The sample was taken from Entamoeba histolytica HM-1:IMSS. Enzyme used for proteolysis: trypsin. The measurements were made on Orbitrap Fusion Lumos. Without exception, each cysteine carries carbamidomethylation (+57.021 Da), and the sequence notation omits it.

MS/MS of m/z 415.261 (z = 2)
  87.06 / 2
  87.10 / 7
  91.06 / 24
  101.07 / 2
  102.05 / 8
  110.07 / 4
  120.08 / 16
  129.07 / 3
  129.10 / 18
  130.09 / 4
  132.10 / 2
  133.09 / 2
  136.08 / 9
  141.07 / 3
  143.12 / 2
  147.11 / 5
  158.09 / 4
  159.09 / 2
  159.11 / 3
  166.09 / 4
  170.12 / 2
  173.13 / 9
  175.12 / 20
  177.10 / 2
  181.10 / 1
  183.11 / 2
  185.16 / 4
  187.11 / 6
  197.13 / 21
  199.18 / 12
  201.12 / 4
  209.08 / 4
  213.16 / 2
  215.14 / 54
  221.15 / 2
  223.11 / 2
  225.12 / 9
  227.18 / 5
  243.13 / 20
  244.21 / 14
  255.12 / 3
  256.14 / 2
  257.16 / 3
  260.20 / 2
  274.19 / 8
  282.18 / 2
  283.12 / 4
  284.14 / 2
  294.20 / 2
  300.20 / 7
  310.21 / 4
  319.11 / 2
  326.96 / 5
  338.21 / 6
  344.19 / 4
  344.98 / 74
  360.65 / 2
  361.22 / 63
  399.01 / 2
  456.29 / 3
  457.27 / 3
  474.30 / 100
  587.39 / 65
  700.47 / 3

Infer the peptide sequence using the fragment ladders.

Since the precursor at m/z 415.261 has charge 2+, its neutral mass is 828.507 Da.

y fragments, read from the C-terminus, starting with one water and one proton (19.018):
y1 175.12: +156.10 = R
y2 274.19: +99.07 = V
y3 361.22: +87.03 = S
y4 474.30: +113.08 = L/I
y5 587.39: +113.09 = L/I
y6 700.47: +113.08 = L/I
From: last y ion; to: whole peptide (MH+); difference: 129.04 = E

We match the spectrum to ELILSVR, calculated mass 828.507 Da. Telling L from I takes more than these masses.

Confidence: 99%
Identified fragments:
ion	m/z
a1	102.05
y1-NH3	158.09
internal SV-CO	159.11
internal LS-CO	173.13
y1	175.12
internal LS-H2O	183.11
internal SV	187.11
internal LI-CO	199.18
internal LS	201.12
a2	215.14
b2-H2O	225.12
internal LI	227.18
b2	243.13
y2-NH3	257.16
y2	274.19
y5 2+	294.20
b3-H2O	338.21
y3-NH3	344.19
y3	361.22
y4-H2O	456.29
y4-NH3	457.27
y4	474.30
y5	587.39
y6	700.47